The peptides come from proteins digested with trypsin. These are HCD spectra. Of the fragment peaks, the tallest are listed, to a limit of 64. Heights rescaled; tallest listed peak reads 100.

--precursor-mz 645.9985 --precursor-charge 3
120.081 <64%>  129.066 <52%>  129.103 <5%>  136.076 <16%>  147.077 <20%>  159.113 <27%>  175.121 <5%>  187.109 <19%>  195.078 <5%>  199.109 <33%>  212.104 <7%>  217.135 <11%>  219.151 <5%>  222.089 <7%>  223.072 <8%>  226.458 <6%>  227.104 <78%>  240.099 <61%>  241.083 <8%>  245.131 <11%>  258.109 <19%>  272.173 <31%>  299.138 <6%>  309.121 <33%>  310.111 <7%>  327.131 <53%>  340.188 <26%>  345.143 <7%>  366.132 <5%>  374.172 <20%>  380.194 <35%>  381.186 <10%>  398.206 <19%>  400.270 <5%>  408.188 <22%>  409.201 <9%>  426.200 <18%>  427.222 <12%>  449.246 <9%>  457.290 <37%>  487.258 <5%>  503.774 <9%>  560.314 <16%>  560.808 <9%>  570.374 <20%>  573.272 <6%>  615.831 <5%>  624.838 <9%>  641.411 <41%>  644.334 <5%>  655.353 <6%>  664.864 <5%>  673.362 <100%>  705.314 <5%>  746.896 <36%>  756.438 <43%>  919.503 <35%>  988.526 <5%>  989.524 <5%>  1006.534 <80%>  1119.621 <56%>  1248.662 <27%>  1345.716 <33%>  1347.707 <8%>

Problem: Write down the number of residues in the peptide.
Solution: It contains 17 residues.

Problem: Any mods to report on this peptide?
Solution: No, nothing to report.

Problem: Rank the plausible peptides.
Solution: EQSVFPELSYDALGKPR
Estimated probability: 99%
Alternative assignments: none

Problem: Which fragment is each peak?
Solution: 120.081 immonium F | 136.076 immonium Y | 159.113 int SV-CO | 175.121 y_1 | 187.109 int SV | 199.109 int PE-CO | 217.135 int FP-CO | 227.104 int PE | 240.099 b_2-H2O | 241.083 b_2-NH3 | 245.131 int FP | 258.109 b_2 | 272.173 y_2 | 327.131 b_3-H2O | 340.188 int PEL | 345.143 b_3 | 366.132 int SYD | 374.172 int FPE | 400.270 y_3 | 426.200 b_4-H2O | 427.222 int PELS | 457.290 y_4 | 487.258 int FPEL | 503.774 y_9^2 | 560.314 y_10^2 | 570.374 y_5 | 573.272 b_5-H2O | 615.831 y_11-H2O^2 | 624.838 y_11^2 | 641.411 y_6 | 673.362 y_12^2 | 705.314 int PELSYD | 746.896 y_13^2 | 756.438 y_7 | 919.503 y_8 | 988.526 y_9-H2O | 989.524 y_9-H2O iso1 | 1006.534 y_9 | 1119.621 y_10 | 1248.662 y_11 | 1345.716 y_12

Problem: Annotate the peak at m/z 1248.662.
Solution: That peak, m/z 1248.662, is y_11: the last 11 residues (ELSYDALGKPR), charge 1+.

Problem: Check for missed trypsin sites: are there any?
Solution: No missed cleavages.

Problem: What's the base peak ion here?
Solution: m/z: 673.362 | Ion: y_12^2 | Description: the last 12 residues (PELSYDALGKPR), charge 2+